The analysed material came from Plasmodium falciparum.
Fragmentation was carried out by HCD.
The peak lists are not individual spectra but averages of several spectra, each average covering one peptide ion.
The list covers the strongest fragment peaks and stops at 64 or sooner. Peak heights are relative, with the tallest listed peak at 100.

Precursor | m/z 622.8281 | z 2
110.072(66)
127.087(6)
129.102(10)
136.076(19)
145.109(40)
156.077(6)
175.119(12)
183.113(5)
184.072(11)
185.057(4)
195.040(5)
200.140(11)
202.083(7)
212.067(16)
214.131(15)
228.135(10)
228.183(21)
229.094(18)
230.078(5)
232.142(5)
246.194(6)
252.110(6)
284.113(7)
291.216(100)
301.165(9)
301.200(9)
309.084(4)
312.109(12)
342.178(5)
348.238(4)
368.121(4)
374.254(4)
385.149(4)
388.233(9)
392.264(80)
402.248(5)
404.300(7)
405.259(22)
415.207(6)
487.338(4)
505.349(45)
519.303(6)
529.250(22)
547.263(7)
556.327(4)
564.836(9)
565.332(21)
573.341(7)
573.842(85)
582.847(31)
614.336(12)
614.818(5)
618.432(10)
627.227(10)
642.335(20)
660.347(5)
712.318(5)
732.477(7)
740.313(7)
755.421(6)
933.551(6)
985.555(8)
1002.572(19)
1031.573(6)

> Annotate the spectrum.
145.11	whole tag
184.07	SN-18 internal
200.14	NI-28 internal
202.08	SN internal
228.14	NI internal
229.09	NN internal
284.11	a1
291.22	y1
301.17	b2-98
312.11	b1
342.18	NNI internal
374.25	y2-18
392.26	y2
415.21	b3-98
487.34	y3-18
505.35	y3
529.25	b4-98
573.84	precursor-98(2+)
618.43	y4
627.23	b4
642.34	b5-98
712.32	a5
732.48	y5
740.31	b5
755.42	b6-98
933.55	y7

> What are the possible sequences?
[iTRAQ4plex]-S[Phospho]SNNIITK[iTRAQ4plex] - probable, 85%; alternatively [iTRAQ4plex]-SS[Phospho]NNIITK[iTRAQ4plex] - outside chance, 15%
The fragments leave the site open.

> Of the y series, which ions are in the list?
y1, y2, y3, y4, y5 and y7.

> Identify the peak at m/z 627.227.
mz=627.227; ion=b4; description=the first 4 residues (SSNN), charge 1+

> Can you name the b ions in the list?
b1, b4 and b5.